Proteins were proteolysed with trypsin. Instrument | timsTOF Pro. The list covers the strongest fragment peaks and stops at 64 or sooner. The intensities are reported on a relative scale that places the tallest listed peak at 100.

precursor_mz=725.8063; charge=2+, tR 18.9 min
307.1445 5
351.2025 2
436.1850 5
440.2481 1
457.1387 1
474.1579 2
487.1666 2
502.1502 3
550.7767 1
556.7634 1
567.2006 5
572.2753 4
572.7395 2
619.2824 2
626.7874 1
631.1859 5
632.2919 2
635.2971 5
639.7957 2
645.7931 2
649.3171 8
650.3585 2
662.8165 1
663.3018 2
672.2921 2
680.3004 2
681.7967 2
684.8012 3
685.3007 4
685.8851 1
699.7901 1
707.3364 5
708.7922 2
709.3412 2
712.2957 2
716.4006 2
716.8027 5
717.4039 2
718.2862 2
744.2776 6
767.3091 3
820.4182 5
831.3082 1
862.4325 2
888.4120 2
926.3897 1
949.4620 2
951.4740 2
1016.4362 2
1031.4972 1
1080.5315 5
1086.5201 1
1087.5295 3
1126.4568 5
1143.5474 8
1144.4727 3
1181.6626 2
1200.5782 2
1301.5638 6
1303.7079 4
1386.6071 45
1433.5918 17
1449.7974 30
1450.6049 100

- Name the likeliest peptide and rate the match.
  C(+57.02)M(+15.99)GHELSLAEC(+57.02)K
How sure: confident, 99%
Could also be: none found

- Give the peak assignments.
  307.1445 y(2), 436.1850 y(3), 707.3364 y(6), 820.4182 y(7), 949.4620 y(8), 1086.5201 y(9), 1143.5474 y(10), 572.2753 y(10)^2+, 645.7931 y(11)^2+, 502.1502 b(4), 744.2776 b(6), 831.3082 b(7), 1144.4727 b(10), 572.7395 b(10)^2+, 767.3091 b(7)-64, 926.3897 b(8)-18, 1126.4568 b(10)-18, 474.1579 a(4), 716.8027 parent-18^2+, 1450.6049 parent